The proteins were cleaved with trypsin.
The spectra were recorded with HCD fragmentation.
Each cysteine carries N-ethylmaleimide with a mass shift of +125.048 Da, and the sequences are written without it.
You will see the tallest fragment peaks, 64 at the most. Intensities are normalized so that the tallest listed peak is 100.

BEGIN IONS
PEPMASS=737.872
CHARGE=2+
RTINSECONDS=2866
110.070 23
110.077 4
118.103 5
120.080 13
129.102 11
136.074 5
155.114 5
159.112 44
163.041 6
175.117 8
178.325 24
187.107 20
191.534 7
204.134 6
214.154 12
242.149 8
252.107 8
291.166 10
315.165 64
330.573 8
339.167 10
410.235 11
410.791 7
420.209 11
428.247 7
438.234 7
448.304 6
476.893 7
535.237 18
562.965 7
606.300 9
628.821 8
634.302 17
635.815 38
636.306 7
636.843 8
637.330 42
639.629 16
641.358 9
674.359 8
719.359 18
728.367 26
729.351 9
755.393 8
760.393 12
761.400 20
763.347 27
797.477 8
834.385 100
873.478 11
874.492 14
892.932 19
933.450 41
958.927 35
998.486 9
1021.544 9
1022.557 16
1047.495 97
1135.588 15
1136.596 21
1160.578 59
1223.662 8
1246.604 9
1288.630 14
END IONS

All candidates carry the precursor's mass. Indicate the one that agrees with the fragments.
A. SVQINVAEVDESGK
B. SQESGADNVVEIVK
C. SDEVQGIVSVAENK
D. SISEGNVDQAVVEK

A

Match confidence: confident
Matched peaks: 129.102 = y1-H2O, 159.112 = a2, 187.107 = b2, 204.134 = y2, 214.154 = internal-QI-CO, 242.149 = internal-QI, 291.166 = y3, 315.165 = b3, 410.235 = b4-H2O, 420.209 = y4, 428.247 = b4, 535.237 = y5, 634.302 = y6, 635.815 = y12-H2O²⁺, 636.306 = y12-NH3²⁺, 641.358 = b6, 729.351 = precursor-NH3²⁺, 763.347 = y7, 834.385 = y8, 933.450 = y9, 1047.495 = y10, 1160.578 = y11, 1288.630 = y12